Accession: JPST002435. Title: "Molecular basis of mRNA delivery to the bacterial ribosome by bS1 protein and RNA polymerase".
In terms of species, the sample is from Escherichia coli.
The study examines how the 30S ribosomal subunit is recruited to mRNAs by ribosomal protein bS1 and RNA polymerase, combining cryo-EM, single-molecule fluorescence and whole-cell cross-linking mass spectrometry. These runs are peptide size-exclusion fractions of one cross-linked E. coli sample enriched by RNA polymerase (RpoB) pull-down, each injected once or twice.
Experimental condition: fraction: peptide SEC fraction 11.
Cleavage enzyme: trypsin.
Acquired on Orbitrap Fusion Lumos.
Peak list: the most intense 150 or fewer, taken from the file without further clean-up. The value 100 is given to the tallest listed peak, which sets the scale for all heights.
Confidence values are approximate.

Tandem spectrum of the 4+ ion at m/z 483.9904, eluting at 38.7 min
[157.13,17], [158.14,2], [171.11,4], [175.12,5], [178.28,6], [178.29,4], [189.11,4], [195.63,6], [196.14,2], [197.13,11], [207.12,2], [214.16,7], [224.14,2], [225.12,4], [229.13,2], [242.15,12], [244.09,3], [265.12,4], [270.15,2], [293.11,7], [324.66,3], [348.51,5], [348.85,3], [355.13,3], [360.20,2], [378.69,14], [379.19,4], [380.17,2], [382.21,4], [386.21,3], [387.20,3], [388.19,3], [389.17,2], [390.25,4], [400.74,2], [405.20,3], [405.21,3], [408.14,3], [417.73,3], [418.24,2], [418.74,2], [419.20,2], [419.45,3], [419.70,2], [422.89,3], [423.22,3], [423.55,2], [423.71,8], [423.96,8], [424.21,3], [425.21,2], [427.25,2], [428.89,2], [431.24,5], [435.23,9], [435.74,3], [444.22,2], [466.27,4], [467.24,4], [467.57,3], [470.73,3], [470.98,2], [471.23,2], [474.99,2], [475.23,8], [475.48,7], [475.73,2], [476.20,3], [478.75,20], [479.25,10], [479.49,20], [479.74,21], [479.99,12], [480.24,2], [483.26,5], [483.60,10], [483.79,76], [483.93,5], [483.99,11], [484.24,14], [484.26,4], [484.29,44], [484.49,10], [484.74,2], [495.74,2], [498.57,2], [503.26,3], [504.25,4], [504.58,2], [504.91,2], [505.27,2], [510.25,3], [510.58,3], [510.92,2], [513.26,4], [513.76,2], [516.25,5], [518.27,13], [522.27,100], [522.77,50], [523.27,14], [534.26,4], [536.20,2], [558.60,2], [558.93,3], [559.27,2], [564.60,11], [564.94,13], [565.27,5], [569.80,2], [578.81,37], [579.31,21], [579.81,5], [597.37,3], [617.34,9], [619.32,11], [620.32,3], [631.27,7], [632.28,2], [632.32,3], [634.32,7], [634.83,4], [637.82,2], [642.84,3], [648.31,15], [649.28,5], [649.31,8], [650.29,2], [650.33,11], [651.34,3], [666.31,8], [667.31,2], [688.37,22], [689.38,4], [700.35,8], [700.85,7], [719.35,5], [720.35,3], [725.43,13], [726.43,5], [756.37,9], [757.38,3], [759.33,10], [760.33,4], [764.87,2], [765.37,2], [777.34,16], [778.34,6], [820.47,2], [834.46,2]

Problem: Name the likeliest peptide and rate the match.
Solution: QIYEDQLSSLHNDSKR, 99%

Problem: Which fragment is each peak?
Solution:
| m/z | ion |
|---|---|
| 175.12 | y1 |
| 195.63 | y3^2 |
| 214.16 | a2 |
| 224.14 | b2-H2O |
| 225.12 | b2-NH3 |
| 242.15 | b2 |
| 244.09 | internal DQ |
| 265.12 | internal YE-CO |
| 293.11 | internal YE |
| 348.51 | y9^3 |
| 348.85 | y9^3+i |
| 378.69 | y6^2 |
| 379.19 | y6^2+i |
| 386.21 | y10^3 |
| 387.20 | b3-H2O |
| 388.19 | b3-NH3 |
| 390.25 | y3 |
| 405.21 | b3 |
| 408.14 | internal YED |
| 423.71 | y14^4 |
| 423.96 | y14^4+i |
| 424.21 | y14^4+2i |
| 425.21 | internal SSLH |
| 428.89 | y11^3 |
| 435.23 | y7^2 |
| 435.74 | y7^2+i |
| 467.24 | y12^3 |
| 467.57 | y12^3+i |
| 478.75 | y8^2 |
| 479.25 | y8^2+i |
| 479.49 | precursor-H2O^4 |
| 479.74 | precursor-NH3^4 |
| 479.99 | precursor-NH3^4+i |
| 480.24 | precursor-NH3^4+2i |
| 483.99 | precursor^4 |
| 484.24 | precursor^4+i |
| 484.49 | precursor^4+2i |
| 484.74 | precursor^4+3i |
| 505.27 | y4 |
| 510.25 | y13^3 |
| 510.58 | y13^3+i |
| 510.92 | y13^3+2i |
| 513.26 | y9-H2O^2 |
| 516.25 | b4-H2O |
| 522.27 | y9^2 |
| 522.77 | y9^2+i |
| 523.27 | y9^2+2i |
| 534.26 | b4 |
| 536.20 | internal YEDQ |
| 564.60 | y14^3 |
| 564.94 | y14^3+i |
| 565.27 | y14^3+2i |
| 569.80 | y10-H2O^2 |
| 578.81 | y10^2 |
| 579.31 | y10^2+i |
| 579.81 | y10^2+2i |
| 619.32 | y5 |
| 620.32 | y5+i |
| 631.27 | b5-H2O |
| 632.28 | b5-H2O+i |
| 634.32 | y11-NH3^2 |
| 634.83 | y11-NH3^2+i |
| 642.84 | y11^2 |
| 649.28 | b5 |
| 650.29 | b5+i |
| 700.35 | y12^2 |
| 700.85 | y12^2+i |
| 756.37 | y6 |
| 757.38 | y6+i |
| 759.33 | b6-H2O |
| 760.33 | b6-H2O+i |
| 764.87 | y13^2 |
| 765.37 | y13^2+i |
| 777.34 | b6 |
| 778.34 | b6+i |